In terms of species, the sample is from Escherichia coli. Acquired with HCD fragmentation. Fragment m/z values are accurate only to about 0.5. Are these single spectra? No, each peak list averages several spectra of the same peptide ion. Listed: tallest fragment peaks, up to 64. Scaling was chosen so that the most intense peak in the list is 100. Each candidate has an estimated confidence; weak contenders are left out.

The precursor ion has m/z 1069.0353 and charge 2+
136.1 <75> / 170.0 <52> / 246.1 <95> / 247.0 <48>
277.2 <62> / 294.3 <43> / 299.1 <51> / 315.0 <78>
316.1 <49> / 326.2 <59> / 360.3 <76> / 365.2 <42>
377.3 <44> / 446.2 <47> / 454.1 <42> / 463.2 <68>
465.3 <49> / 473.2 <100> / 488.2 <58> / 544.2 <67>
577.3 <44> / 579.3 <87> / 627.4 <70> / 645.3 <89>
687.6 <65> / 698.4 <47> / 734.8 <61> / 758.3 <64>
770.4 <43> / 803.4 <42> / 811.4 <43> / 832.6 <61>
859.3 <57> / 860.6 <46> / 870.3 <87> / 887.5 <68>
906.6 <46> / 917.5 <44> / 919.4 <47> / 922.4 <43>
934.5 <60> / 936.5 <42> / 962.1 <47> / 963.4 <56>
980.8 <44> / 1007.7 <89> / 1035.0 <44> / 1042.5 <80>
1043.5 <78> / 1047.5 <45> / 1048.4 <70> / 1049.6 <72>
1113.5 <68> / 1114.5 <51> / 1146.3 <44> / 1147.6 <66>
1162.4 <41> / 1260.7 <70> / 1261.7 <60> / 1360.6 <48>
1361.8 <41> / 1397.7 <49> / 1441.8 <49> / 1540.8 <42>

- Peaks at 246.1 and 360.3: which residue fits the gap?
  Measured gap 114.2 versus residue mass 114.0: a match to asparagine (N).

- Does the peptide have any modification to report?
  Yes. Modification(s): cyclisation to pyroglutamate on Q1.

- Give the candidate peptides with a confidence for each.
  Q[Gln->pyro-Glu]LTFATMTFAGDTPQLANVK, probability 99%

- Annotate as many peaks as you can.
  473.2,b4
246.1,y2
645.3,b6
870.3,y8
1042.5,y10
360.3,y3
627.4,b6-H2O
1260.7,y12
1113.5,y11
544.2,y5 or b5
758.3,b7-H2O
1261.7,y12 M+1
326.2,b3
859.3,b8-H2O
1114.5,y11 M+1
906.6,y17++

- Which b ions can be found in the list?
  b3, b4 and b6.